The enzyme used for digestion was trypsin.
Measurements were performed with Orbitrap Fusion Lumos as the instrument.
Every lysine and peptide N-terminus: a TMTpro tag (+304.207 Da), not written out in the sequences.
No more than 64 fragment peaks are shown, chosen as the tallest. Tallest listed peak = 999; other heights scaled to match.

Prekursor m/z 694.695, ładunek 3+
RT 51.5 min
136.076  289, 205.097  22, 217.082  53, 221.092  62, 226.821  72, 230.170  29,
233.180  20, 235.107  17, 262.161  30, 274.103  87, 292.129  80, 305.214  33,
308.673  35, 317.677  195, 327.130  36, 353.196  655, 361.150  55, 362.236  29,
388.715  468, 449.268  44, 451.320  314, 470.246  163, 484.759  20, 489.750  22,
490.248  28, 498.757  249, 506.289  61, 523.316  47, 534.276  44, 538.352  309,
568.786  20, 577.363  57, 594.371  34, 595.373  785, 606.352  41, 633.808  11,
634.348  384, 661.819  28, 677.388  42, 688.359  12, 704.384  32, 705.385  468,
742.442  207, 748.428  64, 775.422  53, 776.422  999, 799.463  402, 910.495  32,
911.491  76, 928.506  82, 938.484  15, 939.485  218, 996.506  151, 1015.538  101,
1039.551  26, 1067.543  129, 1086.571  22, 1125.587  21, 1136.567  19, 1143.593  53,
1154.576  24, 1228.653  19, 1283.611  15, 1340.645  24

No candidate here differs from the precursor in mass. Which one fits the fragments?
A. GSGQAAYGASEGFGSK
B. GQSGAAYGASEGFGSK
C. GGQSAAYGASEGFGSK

A

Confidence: 99%
Matched peaks:
451.320 → y1
538.352 → y2
595.373 → y3
742.442 → y4
799.463 → y5
928.506 → y6
1015.538 → y7
1086.571 → y8
1143.593 → y9
362.236 → b1
449.268 → b2
506.289 → b3
634.348 → b4
705.385 → b5
776.422 → b6
939.485 → b7
996.506 → b8
1067.543 → b9
1154.576 → b10
1283.611 → b11
1340.645 → b12
577.363 → y3-18
910.495 → y6-18
1125.587 → y9-18
688.359 → b5-17
1136.567 → b10-18
606.352 → a4
677.388 → a5
748.428 → a6
911.491 → a7
1039.551 → a9
205.097 → internal GF
217.082 → internal SE
221.092 → internal YG
235.107 → internal AY
274.103 → internal SEG
292.129 → internal AYG
136.076 → Y immonium
305.214 → tag ion